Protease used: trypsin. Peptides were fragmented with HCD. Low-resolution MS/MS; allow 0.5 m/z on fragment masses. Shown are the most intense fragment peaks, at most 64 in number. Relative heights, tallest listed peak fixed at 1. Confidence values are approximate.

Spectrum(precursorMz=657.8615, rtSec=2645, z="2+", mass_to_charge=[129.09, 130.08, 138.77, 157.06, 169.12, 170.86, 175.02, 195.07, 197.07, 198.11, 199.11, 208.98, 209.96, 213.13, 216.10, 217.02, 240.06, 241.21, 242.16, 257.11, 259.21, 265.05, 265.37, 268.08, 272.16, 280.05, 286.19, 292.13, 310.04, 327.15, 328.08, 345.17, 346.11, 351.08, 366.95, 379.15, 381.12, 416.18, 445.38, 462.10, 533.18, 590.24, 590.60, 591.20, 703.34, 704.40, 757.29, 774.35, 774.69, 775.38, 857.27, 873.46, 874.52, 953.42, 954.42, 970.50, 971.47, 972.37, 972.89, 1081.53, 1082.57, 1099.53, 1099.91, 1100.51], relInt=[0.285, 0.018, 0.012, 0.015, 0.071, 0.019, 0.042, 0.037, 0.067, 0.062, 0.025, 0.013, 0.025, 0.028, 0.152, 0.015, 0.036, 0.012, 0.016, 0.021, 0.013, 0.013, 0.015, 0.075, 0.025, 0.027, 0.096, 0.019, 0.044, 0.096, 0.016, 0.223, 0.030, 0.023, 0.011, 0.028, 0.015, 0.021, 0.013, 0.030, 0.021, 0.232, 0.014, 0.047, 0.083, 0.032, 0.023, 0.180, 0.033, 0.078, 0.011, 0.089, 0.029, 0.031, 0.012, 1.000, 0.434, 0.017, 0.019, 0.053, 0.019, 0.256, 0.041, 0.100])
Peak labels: 175.02 (y1 +R); 462.10 (y3 +WT); 533.18 (y4 +A); 590.24 (y5 +G); 703.34 (y6 +L); 774.35 (y7 +A); 873.46 (y8 +V); 970.50 (y9 +P); 1099.53 (y10 +E); 216.10 (b2 +SK); 345.17 (b3 +E); 757.29 (y7-17); 953.42 (y9-17); 1081.53 (y10-18); 327.15 (b3-18); 704.40 (y6 13C); 874.52 (y8 13C); 954.42 (y9-17 13C); 971.47 (y9 13C)
Match: SKEPVALGAWTR 0.99
Monoisotopic mass: 1313.7092 Da; Matched intensity: 65%; Bonds covered: 9 of 11; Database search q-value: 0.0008